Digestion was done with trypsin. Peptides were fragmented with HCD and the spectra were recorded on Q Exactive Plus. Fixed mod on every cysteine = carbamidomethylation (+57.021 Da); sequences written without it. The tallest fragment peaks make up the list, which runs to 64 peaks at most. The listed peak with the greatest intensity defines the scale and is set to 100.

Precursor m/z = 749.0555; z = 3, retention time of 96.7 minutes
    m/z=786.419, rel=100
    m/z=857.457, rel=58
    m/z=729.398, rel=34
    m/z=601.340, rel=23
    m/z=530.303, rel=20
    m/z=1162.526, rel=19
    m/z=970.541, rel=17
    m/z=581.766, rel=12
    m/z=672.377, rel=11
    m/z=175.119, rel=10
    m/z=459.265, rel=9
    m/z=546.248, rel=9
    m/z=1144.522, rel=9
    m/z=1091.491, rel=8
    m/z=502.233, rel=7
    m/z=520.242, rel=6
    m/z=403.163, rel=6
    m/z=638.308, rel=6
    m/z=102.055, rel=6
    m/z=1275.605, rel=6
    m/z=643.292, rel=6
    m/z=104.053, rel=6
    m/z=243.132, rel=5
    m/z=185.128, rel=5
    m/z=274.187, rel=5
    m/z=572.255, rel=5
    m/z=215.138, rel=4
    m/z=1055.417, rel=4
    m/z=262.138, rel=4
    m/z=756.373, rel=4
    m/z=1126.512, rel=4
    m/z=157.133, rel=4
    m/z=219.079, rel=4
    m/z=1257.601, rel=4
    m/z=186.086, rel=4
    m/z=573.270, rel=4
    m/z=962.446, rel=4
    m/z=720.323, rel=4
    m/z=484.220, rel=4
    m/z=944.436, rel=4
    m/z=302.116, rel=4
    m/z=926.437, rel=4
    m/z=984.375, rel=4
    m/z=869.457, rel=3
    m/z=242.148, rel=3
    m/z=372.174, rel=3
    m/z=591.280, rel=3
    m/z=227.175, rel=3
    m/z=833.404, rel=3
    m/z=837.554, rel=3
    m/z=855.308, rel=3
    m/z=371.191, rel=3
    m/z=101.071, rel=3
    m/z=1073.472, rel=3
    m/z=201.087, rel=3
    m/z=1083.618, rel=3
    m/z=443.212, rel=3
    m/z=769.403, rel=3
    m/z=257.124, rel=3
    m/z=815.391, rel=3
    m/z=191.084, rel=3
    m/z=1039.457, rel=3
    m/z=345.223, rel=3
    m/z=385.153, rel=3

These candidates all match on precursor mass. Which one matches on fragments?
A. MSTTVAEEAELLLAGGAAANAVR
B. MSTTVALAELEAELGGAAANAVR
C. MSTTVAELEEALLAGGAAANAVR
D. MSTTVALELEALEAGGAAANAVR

Choice C, MSTTVAELEEALLAGGAAANAVR.

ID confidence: 0.99
Marked peaks: y1 = 175.119, y2 = 274.187, y3 = 345.223, y4 = 459.265, y5 = 530.303, y6 = 601.340, y7 = 672.377, y8 = 729.398, y9 = 786.419, y10 = 857.457, y11 = 970.541, y12 = 1083.618, b2 = 219.079, b5 = 520.242, b6 = 591.280, b7 = 720.323, b8 = 833.404, b9 = 962.446, b10 = 1091.491, b11 = 1162.526, b12 = 1275.605, b3-H2O = 302.116, b4-H2O = 403.163, b5-H2O = 502.233, b6-H2O = 573.270, b8-H2O = 815.391, b9-H2O = 944.436, b10-H2O = 1073.472, b11-H2O = 1144.522, b12-H2O = 1257.601, a2 = 191.084, internal AL-CO = 157.133, internal AL = 185.128, internal AN = 186.086, internal AE = 201.087, internal EL-CO = 215.138, internal LL = 227.175, internal LAG = 242.148, internal EL = 243.132, internal AAN = 257.124, internal ELE = 372.174, internal AELE = 443.212, Imm-E = 102.055, Imm-M = 104.053